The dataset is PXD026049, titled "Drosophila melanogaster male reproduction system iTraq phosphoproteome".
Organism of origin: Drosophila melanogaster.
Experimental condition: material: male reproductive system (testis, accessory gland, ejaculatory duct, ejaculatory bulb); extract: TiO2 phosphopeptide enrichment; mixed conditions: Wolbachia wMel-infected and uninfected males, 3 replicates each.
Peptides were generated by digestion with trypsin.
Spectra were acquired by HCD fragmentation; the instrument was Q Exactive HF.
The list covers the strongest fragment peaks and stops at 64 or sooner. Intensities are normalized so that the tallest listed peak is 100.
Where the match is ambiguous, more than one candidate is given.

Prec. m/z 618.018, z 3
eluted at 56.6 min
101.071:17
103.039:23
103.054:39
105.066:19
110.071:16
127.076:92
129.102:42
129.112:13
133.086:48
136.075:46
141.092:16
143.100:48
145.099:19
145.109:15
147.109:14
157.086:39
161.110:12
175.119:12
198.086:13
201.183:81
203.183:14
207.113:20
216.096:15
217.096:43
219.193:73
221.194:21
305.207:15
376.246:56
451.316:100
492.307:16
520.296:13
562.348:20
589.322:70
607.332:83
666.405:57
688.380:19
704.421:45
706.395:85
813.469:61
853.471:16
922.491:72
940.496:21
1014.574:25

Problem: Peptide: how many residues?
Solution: The peptide has 12 residues.

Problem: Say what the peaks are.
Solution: {"101.071": "immonium Q", "198.086": "int SQ-H2O", "216.096": "int SQ", "376.246": "b_1", "451.316": "y_1", "492.307": "a_3", "520.296": "b_3", "562.348": "y_2-NH3", "589.322": "b_4-H2O", "607.332": "b_4", "666.405": "y_3", "688.380": "b_5-H2O", "706.395": "b_5", "813.469": "y_4", "853.471": "b_6", "922.491": "b_7-H2O", "940.496": "b_7"}

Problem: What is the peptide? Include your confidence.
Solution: [iTRAQ8plex]-AGSSVFSVFSQK[iTRAQ8plex] [very strong]

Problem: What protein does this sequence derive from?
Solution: Myosin regulatory light chain 2 (Mlc2, P18432), residues 64 to 75; the same sequence is also encoded elsewhere (other genes: 1).

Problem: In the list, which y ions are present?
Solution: y1, y3 and y4.

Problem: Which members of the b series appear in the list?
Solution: b1, b3, b4, b5, b6 and b7.